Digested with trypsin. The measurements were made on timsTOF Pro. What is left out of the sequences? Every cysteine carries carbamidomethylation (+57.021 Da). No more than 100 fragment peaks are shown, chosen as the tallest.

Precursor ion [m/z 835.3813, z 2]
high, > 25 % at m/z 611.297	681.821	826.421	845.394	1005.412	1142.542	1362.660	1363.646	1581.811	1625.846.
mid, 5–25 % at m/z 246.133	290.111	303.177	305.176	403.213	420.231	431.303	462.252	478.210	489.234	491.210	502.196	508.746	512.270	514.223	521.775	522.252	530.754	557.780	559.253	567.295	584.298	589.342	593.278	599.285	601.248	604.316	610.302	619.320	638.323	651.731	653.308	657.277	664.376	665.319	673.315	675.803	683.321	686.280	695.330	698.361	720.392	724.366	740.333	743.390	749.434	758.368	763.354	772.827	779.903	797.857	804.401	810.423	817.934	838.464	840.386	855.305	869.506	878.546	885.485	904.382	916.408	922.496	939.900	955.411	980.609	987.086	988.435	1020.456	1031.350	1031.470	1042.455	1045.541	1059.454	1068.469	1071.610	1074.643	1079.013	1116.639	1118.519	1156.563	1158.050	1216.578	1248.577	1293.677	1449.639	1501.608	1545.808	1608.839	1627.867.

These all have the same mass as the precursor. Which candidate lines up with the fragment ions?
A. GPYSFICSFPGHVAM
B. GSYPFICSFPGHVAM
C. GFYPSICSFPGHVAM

GSYPFICSFPGHVAM, labeled B. Matched b and y ions: 9 for A, 12 for B and 9 for C.

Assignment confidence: 0.99
Peaks accounted for:
ion	m/z
b3-H2O	290.11
y6	611.30
b6	665.32
b12^2	675.80
y12^2	681.82
y7	758.37
y13^2	763.35
y14-H2O^2	797.86
y8	845.39
y9	1005.41
a9	1031.47
b9	1059.45
y10	1118.52
y12	1362.66
b13	1449.64